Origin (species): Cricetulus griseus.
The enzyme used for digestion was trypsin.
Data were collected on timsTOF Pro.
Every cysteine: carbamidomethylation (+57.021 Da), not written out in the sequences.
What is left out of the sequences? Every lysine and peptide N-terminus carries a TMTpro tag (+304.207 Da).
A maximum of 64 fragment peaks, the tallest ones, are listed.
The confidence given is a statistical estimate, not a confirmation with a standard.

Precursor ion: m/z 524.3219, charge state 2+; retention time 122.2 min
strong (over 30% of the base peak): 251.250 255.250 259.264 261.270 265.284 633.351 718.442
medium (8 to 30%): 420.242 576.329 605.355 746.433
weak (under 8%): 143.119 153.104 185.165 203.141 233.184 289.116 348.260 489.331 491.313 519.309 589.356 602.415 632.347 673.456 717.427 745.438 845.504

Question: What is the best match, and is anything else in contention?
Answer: DVGGIVLA
ID confidence: 99%

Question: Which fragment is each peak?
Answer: [(203.14, "y2 +LA"), (420.24, "b1 +D"), (519.31, "b2 +V"), (576.33, "b3 +G"), (633.35, "b4 +G"), (746.43, "b5 +I"), (845.50, "b6 +V"), (491.31, "a2"), (605.36, "a4"), (718.44, "a5")]

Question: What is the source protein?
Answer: Aconitate hydratase, mitochondrial (LOC100753154, A0A9J7KFG6), residues 435 to 442; number of other genes with the same peptide: 4.

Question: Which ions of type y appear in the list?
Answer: y2.

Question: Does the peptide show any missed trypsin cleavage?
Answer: No missed cleavages.